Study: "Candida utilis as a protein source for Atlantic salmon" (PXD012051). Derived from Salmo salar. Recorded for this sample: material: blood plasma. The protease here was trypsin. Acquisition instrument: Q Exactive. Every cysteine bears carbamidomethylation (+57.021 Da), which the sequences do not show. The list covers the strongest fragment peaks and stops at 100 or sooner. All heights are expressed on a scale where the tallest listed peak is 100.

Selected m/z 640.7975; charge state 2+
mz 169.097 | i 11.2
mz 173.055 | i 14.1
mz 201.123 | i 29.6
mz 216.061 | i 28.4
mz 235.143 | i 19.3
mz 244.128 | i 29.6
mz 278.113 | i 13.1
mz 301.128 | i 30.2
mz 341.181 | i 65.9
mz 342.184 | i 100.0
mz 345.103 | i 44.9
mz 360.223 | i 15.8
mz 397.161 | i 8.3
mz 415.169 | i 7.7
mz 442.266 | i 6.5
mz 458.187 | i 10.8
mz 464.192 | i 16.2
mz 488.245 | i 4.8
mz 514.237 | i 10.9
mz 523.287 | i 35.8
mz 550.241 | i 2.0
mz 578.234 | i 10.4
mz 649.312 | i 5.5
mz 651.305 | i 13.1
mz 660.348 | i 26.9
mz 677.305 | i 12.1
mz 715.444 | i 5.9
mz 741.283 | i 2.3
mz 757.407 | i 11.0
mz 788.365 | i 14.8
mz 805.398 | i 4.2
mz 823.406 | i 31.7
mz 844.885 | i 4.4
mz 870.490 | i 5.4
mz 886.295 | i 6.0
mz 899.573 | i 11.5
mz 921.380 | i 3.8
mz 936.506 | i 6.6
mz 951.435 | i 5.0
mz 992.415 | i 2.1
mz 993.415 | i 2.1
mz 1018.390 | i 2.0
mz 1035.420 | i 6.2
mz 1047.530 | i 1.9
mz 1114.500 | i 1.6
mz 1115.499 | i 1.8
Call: (carb)-GDEIYHYNVK
Match confidence: probable, 85%
Chemical formula: C57H81N15O19; Error: -2.2 ppm; Share of listed intensity explained: 37%; Protein: Hemopexin (hpxa, A0A1S3PQV6); Taxon: Salmo salar; Observed mass: 1279.580 Da
Annotation:
  216.061 b2
  345.103 b3
  360.223 y3
  415.169 internal HYN
  458.187 b4
  464.192 internal YHY
  514.237 internal HYNV
  523.287 y4
  578.234 internal YHYN
  660.348 y5
  823.406 y6
  921.380 b7
  936.506 y7
  1018.390 b8-NH3
  1035.420 b8
  1047.530 y8-H2O